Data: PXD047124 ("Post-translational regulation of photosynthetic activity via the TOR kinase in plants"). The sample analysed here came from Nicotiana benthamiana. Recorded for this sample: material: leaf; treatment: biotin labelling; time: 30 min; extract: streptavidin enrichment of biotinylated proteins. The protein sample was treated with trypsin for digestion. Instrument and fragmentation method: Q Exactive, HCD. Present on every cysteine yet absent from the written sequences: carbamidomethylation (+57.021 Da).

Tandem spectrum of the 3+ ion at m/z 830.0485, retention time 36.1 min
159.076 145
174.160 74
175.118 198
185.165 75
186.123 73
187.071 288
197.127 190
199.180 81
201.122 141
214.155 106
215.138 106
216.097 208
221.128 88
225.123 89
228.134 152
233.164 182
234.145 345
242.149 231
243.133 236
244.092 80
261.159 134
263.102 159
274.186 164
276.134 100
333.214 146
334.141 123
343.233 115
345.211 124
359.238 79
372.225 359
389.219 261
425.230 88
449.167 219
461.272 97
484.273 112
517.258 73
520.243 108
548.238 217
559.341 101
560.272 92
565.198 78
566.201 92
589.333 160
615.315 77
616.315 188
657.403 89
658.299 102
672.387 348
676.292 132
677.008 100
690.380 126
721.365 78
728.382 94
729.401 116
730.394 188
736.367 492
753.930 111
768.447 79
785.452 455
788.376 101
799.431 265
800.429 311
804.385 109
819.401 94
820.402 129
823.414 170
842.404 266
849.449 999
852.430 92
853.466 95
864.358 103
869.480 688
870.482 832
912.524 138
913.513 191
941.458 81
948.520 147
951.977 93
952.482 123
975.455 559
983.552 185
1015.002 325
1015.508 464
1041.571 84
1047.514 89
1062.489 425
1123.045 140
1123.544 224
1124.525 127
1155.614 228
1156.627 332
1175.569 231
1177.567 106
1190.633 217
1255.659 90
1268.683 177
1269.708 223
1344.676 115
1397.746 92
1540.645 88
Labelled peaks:
* 159.076 = a2
* 187.071 = b2
* 234.145 = y2
* 333.214 = y3
* 334.141 = b3
* 425.230 = y7²⁺
* 449.167 = b4
* 461.272 = y4
* 520.243 = a5
* 548.238 = b5
* 589.333 = y5
* 676.292 = b6
* 736.367 = y6
* 785.452 = y7-CH4SO
* 804.385 = y14-NH3²⁺
* 849.449 = y7
* 948.520 = y8
* 1540.645 = b14
Plausible peptides:
1. GEFDVQSTFEGDNNVLM(+15.99)QQVSK [0.99]
Mods: oxidation on M17; Formula: C105H162N28O40S; Error: +0.5 ppm; Explained intensity: 23%; Backbone bonds with an ion: 12 of 21; Measured neutral mass: 2487.124 Da; Stretches of unproven order: G1-E2, S7-N14, S21-K22
Likely co-fragmented peptide: LFQLNQLALNEPQK, charge 2, m/z 828.46; its peaks: b2 261.159, y3 372.225, b3 389.219, y5 615.315, y7 799.431